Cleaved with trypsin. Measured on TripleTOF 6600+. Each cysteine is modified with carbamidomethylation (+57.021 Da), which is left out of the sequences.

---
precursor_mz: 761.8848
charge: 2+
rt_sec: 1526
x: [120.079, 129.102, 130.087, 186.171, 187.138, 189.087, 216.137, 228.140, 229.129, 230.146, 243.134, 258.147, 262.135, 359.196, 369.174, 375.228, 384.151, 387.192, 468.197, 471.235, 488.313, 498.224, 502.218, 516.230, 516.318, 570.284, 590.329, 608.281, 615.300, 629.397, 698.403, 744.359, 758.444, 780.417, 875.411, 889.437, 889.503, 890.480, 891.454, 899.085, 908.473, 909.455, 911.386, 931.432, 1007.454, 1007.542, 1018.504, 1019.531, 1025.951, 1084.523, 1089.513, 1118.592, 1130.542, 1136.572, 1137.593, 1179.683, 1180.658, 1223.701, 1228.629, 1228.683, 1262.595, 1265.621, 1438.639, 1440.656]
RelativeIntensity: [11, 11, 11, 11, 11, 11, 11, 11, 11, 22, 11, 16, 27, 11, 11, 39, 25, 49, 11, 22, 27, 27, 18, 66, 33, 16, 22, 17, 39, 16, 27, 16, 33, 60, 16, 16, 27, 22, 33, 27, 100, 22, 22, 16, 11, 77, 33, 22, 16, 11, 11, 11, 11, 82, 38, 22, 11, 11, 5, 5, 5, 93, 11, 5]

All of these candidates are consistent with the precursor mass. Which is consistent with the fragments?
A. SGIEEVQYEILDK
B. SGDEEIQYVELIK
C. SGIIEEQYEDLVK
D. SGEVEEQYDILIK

The answer is A. b and y ion matches: 12 for A, 0 for B, 2 for C and 1 for D.

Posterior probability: 99%
Peak identities: 129.10 y1-H2O; 130.09 y1-NH3; 230.15 a3; 243.13 int IE; 258.15 b3; 262.14 y2; 359.20 a4; 369.17 b4-H2O; 375.23 y3; 387.19 b4; 488.31 y4; 498.22 b5-H2O; 516.23 b5; 615.30 b6; 780.42 y6; 891.45 y7-NH3; 908.47 y7; 1007.54 y8; 1118.59 y9-H2O; 1130.54 b10-H2O; 1136.57 y9; 1265.62 y10